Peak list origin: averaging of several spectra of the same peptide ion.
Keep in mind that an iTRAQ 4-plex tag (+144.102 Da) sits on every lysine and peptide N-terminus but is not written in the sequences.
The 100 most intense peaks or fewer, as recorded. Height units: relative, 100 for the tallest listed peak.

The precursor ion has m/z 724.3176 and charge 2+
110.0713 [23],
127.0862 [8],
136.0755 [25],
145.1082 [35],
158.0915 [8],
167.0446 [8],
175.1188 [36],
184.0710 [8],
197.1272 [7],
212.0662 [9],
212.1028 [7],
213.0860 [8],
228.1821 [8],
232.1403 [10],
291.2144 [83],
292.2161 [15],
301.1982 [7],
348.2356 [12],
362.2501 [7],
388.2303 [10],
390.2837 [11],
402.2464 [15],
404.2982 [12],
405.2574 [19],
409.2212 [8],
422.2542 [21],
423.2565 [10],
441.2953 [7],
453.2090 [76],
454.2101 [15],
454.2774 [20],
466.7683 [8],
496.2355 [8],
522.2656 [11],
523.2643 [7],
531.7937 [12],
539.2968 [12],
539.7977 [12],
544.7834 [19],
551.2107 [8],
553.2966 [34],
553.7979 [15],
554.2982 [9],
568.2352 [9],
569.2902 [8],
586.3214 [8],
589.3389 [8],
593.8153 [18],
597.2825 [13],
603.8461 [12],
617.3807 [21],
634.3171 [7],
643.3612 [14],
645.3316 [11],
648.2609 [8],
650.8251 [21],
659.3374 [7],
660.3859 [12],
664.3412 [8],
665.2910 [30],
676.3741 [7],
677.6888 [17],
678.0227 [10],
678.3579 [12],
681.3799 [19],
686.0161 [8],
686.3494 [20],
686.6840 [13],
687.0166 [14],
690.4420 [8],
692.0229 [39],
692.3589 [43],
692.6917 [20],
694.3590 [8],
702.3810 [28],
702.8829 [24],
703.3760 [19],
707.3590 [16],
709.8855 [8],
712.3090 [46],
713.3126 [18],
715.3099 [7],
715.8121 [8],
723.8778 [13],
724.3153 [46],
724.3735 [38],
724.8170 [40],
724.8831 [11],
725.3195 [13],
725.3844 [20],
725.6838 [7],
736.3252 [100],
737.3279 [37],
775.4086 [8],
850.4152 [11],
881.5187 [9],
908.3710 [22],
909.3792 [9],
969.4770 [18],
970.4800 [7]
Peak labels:
ion	m/z
y1	175.1188
y3	453.2090
y4	568.2352
y5	665.2910
y6	736.3252
y8	908.3710
b2	409.2212
b4	597.2825
b5	712.3090
y1-NH3	158.0915
y4-NH3	551.2107
y5-NH3	648.2609
a4	569.2902
parent-H2O^2	715.3099
parent^2	724.3153
imm(Y)	136.0755
cleaved tag	145.1082
y3 iso1	454.2101
b5 iso1	713.3126
parent-H2O^2 iso1	715.8121
parent^2 iso1	724.8170
parent^2 iso2	725.3195
y6 iso1	737.3279
y8 iso1	909.3792
Proposed sequence: YTMGDAPDYDR [almost certain, 99%]
Modified residues: only the fixed ones; Formula: C59[13C]3H90N15[15N]O22S; Matched intensity: 36%; Stretches of unproven order: Y1-T2, Y9-D10

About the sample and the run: Sampled organism(s): Plasmodium falciparum. The experiment used HCD for fragmentation.